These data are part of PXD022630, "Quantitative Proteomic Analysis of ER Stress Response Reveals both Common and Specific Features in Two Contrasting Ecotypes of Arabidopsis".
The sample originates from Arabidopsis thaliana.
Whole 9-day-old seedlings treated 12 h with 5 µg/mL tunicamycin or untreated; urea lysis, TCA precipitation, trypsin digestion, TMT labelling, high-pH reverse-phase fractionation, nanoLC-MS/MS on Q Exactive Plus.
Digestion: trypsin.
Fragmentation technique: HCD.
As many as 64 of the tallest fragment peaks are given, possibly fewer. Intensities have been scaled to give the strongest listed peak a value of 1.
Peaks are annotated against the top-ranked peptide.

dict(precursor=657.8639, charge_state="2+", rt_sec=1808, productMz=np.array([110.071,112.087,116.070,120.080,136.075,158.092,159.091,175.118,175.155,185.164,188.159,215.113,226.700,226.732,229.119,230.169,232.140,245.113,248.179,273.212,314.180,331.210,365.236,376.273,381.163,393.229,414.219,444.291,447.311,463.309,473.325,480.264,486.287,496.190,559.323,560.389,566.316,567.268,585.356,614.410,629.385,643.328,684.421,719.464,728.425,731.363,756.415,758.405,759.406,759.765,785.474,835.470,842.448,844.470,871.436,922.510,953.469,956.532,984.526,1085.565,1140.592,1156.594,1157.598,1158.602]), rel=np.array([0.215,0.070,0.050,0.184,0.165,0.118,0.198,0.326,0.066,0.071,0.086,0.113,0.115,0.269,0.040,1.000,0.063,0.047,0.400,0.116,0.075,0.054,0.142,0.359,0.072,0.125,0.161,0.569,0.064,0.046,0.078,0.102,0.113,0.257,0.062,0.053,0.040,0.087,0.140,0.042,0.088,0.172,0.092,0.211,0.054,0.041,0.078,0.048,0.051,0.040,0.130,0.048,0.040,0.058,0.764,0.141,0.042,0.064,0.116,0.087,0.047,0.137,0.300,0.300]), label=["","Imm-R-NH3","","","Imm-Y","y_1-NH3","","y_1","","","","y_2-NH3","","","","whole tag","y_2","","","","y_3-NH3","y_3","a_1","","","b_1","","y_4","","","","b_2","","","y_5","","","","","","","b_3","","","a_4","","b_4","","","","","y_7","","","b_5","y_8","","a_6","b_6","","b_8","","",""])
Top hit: (tmt)-YSYLDIVGR (confidence 99%)
PTMs: a TMT 6/10/11-plex tag on the N-terminus; Elemental formula: C58[13C]4H96N13[15N]O17; Monoisotopic mass: 1313.7182 Da; Mass error: -3.8 ppm; Observed mass: 1313.713 Da; Order not shown by the fragments: none